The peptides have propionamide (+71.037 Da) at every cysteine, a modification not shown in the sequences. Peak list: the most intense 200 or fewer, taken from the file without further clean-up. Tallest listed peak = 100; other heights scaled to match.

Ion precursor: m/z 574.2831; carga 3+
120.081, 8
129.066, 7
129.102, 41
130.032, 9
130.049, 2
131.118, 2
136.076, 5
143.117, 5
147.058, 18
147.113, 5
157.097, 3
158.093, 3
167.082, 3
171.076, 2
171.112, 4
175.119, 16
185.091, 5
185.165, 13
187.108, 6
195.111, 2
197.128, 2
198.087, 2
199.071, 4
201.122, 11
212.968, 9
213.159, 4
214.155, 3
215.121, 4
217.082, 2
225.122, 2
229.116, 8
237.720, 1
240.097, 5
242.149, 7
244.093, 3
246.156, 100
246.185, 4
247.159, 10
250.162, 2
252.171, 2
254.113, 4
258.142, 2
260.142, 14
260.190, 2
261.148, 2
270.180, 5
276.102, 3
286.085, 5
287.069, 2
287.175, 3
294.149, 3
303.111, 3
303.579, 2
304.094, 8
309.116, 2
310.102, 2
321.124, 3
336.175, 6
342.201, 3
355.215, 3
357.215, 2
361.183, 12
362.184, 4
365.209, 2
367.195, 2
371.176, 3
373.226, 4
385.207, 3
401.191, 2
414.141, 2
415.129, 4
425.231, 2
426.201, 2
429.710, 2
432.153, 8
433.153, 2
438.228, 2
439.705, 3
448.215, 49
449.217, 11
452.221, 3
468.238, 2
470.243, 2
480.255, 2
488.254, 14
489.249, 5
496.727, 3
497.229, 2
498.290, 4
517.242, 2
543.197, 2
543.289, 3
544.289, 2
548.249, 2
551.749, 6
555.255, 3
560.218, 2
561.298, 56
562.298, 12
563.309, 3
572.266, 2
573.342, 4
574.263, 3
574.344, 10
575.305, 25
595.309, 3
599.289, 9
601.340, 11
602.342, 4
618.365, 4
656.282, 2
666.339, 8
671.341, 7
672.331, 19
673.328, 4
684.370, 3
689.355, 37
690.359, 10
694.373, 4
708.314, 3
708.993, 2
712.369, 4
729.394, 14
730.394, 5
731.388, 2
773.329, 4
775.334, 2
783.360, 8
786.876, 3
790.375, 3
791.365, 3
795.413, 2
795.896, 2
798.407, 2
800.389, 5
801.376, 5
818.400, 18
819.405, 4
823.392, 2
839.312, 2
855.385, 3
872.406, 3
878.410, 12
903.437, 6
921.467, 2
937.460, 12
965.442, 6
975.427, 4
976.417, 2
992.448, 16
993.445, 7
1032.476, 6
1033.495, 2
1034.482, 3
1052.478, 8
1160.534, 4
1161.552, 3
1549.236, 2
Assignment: MKLDIQCEQLSDAR
How sure: 0.99
Chemical formula: C70H121N21O25S2; Precursor error: -0.5 ppm; Matched intensity: 58%; Cleavages seen: 12 of 13; Protein's organism: Bos taurus; Neutral mass: 1719.827 Da; Order not shown by the fragments: M1-K2
Labelled peaks:
m/z 175.119: y(1)
m/z 246.156: y(2)
m/z 361.183: y(3)
m/z 448.215: y(4)
m/z 561.298: y(5)
m/z 689.355: y(6)
m/z 818.400: y(7)
m/z 992.448: y(8)
m/z 496.727: y(8)++
m/z 260.142: b(2)
m/z 373.226: b(3)
m/z 488.254: b(4)
m/z 601.340: b(5)
m/z 729.394: b(6)
m/z 903.437: b(7)
m/z 452.221: b(7)++
m/z 1032.476: b(8)
m/z 1160.534: b(9)
m/z 158.093: y(1)-NH3
m/z 543.289: y(5)-H2O
m/z 671.341: y(6)-H2O
m/z 672.331: y(6)-NH3
m/z 336.175: y(6)-H2O++
m/z 800.389: y(7)-H2O
m/z 801.376: y(7)-NH3
m/z 401.191: y(7)-NH3++
m/z 975.427: y(8)-NH3
m/z 551.749: y(9)-H2O++
m/z 355.215: b(3)-H2O
m/z 470.243: b(4)-H2O
m/z 712.369: b(6)-NH3
m/z 572.266: b(9)-NH3++
m/z 573.342: a(5)
m/z 201.122: int(LS)
m/z 214.155: int(IQ-CO)
m/z 229.116: int(LD)
m/z 242.149: int(IQ)
m/z 276.102: int(CE-CO)
m/z 286.085: int(CE-H2O)
m/z 303.111: int(QC)
m/z 304.094: int(CE)
m/z 342.201: int(LDI)
m/z 357.215: int(KLD)
m/z 414.141: int(QCE-H2O)
m/z 432.153: int(QCE)
m/z 247.159: y(2) M+1
m/z 261.148: b(2) M+1
m/z 362.184: y(3) M+1
m/z 433.153: int(QCE) M+1
m/z 449.217: y(4) M+1
m/z 497.229: y(8)++ M+1
m/z 562.298: y(5) M+1
m/z 602.342: b(5) M+1
m/z 673.328: y(6)-NH3 M+1
m/z 690.359: y(6) M+1
m/z 730.394: b(6) M+1
m/z 819.405: y(7) M+1
m/z 993.445: y(8) M+1

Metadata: Source organism: Bos taurus. Conditions of this sample: strain: German Holstein; material: kidney cortex and medulla; medium: total mixed ration, 15% crude protein. Digested with trypsin. MS instrument: Q Exactive HF.